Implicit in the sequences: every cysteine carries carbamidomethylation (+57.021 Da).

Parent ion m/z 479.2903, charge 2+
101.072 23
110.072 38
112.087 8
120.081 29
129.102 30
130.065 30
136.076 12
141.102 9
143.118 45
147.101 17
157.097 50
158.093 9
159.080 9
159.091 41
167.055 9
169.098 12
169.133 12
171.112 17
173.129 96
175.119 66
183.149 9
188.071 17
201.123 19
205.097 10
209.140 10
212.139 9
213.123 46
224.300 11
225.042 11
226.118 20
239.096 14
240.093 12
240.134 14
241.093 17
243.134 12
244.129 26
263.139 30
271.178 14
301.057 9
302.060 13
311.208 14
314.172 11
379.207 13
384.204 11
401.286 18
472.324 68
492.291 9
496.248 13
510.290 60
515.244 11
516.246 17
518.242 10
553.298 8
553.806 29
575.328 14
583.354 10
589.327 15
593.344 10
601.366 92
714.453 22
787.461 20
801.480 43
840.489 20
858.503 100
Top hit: VGSLEALLR (99%)
Modifications: none
Molecular formula: C42H76N12O13
Backbone bonds with an ion: 7 of 8
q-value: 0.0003
Organism: Chlamydomonas reinhardtii
Measured neutral mass: 956.566 Da
Specificity: one end was not made by the enzyme
Residues the ladder does not order: none
Peaks accounted for:
858.503: y8
601.366: y5
472.324: y4
175.119: y1
157.097: b2
801.480: y7
129.102: a2
244.129: b3
714.453: y6
840.489: y8-H2O
226.118: b3-H2O
401.286: y3
271.178: y2-NH3
314.172: LEA internal
583.354: y5-H2O
158.093: y1-NH3
112.087: imm. R-NH3

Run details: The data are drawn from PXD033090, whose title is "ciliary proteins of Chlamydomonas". This one is from Chlamydomonas reinhardtii. Sample details: strain: 21gr (CC-1690, mt+); genotype: wild type; material: cilia. The proteins underwent trypsin digestion. Which instrument and fragmentation? Q Exactive HF and HCD.